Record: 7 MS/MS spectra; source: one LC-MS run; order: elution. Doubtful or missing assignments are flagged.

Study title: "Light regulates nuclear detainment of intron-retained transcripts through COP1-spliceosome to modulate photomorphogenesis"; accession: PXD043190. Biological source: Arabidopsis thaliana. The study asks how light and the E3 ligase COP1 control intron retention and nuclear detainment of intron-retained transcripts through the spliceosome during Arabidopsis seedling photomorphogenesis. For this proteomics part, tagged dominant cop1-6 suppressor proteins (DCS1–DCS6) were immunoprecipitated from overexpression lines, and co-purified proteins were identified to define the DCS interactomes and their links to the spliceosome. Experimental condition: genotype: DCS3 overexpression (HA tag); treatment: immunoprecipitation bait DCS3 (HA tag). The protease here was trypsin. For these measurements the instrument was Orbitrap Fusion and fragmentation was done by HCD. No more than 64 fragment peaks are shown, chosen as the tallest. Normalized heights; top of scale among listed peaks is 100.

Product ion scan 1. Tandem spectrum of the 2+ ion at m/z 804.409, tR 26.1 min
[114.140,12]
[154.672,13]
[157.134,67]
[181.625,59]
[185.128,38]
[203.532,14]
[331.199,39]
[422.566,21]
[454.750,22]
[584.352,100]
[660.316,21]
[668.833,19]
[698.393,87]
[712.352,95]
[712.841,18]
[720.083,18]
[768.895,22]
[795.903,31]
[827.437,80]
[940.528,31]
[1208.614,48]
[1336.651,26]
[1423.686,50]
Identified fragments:
y3 +PSK	331.20
y5 +PR	584.35
y6 +N	698.39
y7 +E	827.44
y8 +I	940.53
y11 +N(-nh3)GN	1208.61
y12 +Q	1336.65
y12(2+)	668.83
y13 +S	1423.69
y13(2+)	712.35
y14(2+) +L	768.90
b2 +AL	185.13
y12-17(2+)	660.32
a2	157.13
p-17(2+)	795.90
First choice: ALSQN(-nh3)GNIENPRPSK, 35% / ALSQNGN(-nh3)IENPRPSK, 35%

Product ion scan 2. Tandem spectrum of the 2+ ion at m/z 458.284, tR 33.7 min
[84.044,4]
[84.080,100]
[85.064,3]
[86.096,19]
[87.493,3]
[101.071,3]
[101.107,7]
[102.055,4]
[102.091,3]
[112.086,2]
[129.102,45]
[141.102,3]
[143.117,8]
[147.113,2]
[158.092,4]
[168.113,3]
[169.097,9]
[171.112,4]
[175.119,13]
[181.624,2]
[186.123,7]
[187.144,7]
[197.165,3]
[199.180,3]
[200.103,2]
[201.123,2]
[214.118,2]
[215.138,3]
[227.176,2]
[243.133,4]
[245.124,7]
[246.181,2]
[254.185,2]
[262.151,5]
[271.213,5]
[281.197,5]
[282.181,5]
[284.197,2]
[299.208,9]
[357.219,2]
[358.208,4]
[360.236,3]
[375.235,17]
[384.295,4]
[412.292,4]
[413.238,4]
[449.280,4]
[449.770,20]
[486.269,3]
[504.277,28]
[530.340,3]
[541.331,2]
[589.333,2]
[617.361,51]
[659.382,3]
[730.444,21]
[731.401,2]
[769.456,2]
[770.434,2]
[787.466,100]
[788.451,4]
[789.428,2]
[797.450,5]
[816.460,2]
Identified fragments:
y1 +R	175.12
y3 +SL	375.24
y4 +E	504.28
y5 +L	617.36
y6 +I	730.44
y7 +G	787.47
b2 +KG	186.12
b3 +I	299.21
b4 +L	412.29
b5 +E	541.33
y1-17	158.09
y3-17	358.21
y4-18	486.27
y7-18	769.46
y7-17	770.43
b2-18	168.11
b2-17	169.10
b3-18	281.20
b3-17	282.18
a1	101.11
a3	271.21
a4	384.30
p-18(2+)	449.28
p-17(2+)	449.77
internal GI-28	143.12
internal GI	171.11
internal IL-28	199.18
internal SL	201.12
internal LE-28	215.14
internal IL	227.18
internal LE	243.13
internal GIL	284.20
internal GILE	413.24
E-18 immonium	84.04
K-17 immonium	84.08
L/I immonium	86.10
E immonium	102.06
R-17 immonium	112.09
First choice: KGILESLR, 95%
Formula: C40H74N12O12
Termini: one end was not made by the enzyme

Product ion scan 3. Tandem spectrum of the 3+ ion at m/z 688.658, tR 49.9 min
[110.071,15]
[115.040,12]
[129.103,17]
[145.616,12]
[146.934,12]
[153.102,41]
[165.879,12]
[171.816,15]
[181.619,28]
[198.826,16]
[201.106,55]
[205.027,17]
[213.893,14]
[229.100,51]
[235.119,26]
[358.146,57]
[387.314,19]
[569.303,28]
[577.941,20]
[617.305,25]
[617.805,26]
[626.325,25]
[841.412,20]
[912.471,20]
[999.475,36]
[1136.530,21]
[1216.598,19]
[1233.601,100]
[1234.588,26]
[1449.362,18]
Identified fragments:
y6	569.30
y7 +G	626.33
y9 +SQ	841.41
y10 +A	912.47
y11 +S	999.48
y12 +H	1136.53
y13 +P	1233.60
y13(2+)	617.31
b2 +PM	229.10
b3 +E	358.15
y1-18	129.10
a2	201.11
internal PH	235.12
H immonium	110.07
y13(2+) 13C	617.81
First choice: PMEWSTVPHSASQGPGPNGK, 90%
Formula: C89H134N26O29S
Species: Arabidopsis thaliana

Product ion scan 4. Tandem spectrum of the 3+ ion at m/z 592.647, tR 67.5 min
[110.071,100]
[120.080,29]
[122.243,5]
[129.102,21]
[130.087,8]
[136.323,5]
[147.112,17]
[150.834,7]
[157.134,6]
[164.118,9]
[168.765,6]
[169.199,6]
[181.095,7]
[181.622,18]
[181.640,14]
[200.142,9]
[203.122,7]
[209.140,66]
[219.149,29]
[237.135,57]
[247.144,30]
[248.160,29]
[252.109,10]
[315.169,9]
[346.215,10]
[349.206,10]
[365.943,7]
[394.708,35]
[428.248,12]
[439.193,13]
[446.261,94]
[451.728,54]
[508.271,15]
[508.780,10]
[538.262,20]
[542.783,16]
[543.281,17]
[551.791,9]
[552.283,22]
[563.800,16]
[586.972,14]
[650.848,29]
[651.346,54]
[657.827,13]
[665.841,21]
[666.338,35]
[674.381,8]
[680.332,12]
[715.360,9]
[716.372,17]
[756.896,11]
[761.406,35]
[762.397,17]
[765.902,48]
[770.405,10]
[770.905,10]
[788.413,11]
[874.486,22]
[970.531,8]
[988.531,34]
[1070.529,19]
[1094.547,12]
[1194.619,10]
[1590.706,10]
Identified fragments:
y1 +K	147.11
y2 +T	248.16
y3 +T	349.21
y4 +P	446.26
y7 +SID	761.41
y8 +L	874.49
y9 +N	988.53
y14(2+)	770.41
b2 +HV	237.14
b4 +SD	439.19
b5 +V	538.26
b6 +L	651.35
b7 +H	788.41
b7(2+)	394.71
b8(2+) +N	451.73
b9(2+) +L	508.27
b10(2+) +S	551.79
b12(2+) +ID	665.84
y1-18	129.10
y1-17	130.09
y4-18	428.25
y5-18	543.28
y9-18	970.53
b10-18(2+)	542.78
a2	209.14
p-17(3+)	586.97
internal HN	252.11
internal NLS	315.17
H immonium	110.07
y14(2+) 13C	770.91
First choice: HVSDVLHNLSIDPTTK, 99%
Formula: C77H126N22O26
Termini: one end was not made by the enzyme

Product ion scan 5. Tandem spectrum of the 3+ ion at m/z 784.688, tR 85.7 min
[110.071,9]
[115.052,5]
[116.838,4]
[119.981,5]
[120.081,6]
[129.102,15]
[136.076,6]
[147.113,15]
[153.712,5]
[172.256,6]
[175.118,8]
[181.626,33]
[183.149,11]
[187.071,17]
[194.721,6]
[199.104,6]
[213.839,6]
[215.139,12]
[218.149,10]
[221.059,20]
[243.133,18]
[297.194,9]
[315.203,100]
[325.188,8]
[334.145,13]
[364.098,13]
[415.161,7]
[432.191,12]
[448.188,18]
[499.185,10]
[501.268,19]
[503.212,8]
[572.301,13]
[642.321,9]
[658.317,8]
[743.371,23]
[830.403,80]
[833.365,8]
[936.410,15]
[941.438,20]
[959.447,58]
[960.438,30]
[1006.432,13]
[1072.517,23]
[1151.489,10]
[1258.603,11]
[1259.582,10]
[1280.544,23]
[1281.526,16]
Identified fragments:
y1 +K	147.11
y2 +A	218.15
y3 +P	315.20
y5 +GE	501.27
y6 +A	572.30
y8 +GN	743.37
y9 +S	830.40
y10 +E	959.45
y11 +L	1072.52
y13 +GE	1258.60
b2 +M(diox)G	221.06
b3 +I	334.15
b4 +N	448.19
b6 +PI	658.32
b8 +MM(ox)	936.41
b11 +SAG	1151.49
b12 +E	1280.54
y1-18	129.10
y3-18	297.19
y10-18	941.44
internal GE	187.07
internal EL-28	215.14
internal EL	243.13
internal INP	325.19
First choice: M(diox)GINPIMM(ox)SAGELESGNAGEPAK, 50% / M(diox)GINPIM(ox)MSAGELESGNAGEPAK, 40%

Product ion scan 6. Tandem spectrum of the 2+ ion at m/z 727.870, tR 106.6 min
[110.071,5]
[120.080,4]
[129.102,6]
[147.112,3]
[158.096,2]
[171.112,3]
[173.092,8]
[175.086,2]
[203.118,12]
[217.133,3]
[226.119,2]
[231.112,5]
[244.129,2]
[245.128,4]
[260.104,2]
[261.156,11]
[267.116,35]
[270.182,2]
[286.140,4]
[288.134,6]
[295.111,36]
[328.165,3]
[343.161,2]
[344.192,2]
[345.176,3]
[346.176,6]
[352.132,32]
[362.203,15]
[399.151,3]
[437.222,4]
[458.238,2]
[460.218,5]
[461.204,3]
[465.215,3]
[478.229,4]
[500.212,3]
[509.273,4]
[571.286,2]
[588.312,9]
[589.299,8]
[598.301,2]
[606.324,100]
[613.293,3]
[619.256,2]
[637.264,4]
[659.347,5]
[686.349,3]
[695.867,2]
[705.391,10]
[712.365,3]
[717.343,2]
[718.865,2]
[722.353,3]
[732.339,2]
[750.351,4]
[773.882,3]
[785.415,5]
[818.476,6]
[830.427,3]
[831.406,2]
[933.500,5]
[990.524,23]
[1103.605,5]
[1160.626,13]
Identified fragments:
y1 +K	147.11
y2 +N	261.16
y3 +T	362.20
y4 +F	509.27
y5 +P	606.32
y6 +V	705.39
y7 +L	818.48
y8 +D	933.50
y9 +G	990.52
y10 +L	1103.61
y11 +G	1160.63
b2 +M(ox)F	295.11
b3 +G	352.13
b4 +L	465.22
b6 +GD	637.26
b7 +L	750.35
y1-18	129.10
y2-17	244.13
y3-18	344.19
y3-17	345.18
y5-18	588.31
y5-17	589.30
b2-64	231.11
b3-64	288.13
b5-64	458.24
b6-18	619.26
b7-64	686.35
b7-18	732.34
b8-64	785.42
b8-18	831.41
a2	267.12
a4	437.22
a7	722.35
p-64(2+)	695.87
p-18(2+)	718.87
internal GL	171.11
internal PF-28	217.13
internal PF	245.13
internal LGD	286.14
internal PFT-18	328.17
internal GLGD	343.16
internal PFT	346.18
internal PFTN	460.22
F immonium	120.08
First choice: M(ox)FGLGDLVPFTNK, 99%
Formula: C67H103N15O19S
Termini: one end was not made by the enzyme

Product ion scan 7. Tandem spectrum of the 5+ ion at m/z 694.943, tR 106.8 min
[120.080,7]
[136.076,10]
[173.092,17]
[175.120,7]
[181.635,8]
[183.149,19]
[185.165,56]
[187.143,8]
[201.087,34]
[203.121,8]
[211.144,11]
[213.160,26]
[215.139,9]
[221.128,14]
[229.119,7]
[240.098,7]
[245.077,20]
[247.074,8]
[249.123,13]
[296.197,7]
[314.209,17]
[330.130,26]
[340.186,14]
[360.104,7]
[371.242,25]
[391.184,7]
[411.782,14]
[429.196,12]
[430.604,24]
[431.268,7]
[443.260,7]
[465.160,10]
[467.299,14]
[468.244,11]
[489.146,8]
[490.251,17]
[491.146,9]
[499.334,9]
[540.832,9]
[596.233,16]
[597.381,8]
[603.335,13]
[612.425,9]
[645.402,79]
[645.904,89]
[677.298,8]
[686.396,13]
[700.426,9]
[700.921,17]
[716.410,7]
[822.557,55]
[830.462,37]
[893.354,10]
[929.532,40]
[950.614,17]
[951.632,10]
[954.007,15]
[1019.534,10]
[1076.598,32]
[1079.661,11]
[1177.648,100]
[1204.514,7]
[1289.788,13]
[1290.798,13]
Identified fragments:
y1 +R	175.12
y3 +PV	371.24
y4 +K	499.33
y5 +I	612.43
y7 +PI	822.56
y7(2+)	411.78
y8 +Q	950.61
y9 +E	1079.66
y11 +PL	1289.79
y11(2+)	645.40
y11(3+)	430.60
b2 +AE	201.09
b3 +E	330.13
b4 +V	429.20
b8	893.35
y8-17(2+)	467.30
y12-18(2+)	700.43
y12-17(2+)	700.92
b11-18	1204.51
a2	173.09
internal TLV-18	296.20
internal TLV	314.21
internal PLE	340.19
internal DED	360.10
internal YGED	465.16
internal EQPL	468.24
internal DEDE	489.15
internal MDED	491.15
Y immonium	136.08
y11(2+) 13C	645.90
y11 13C	1290.80
First choice: AEEVYGEDVETLVMDEDEQPLEQPIIKPVR, 90%
Formula: C151H240N36O55S
Termini: one end was not made by the enzyme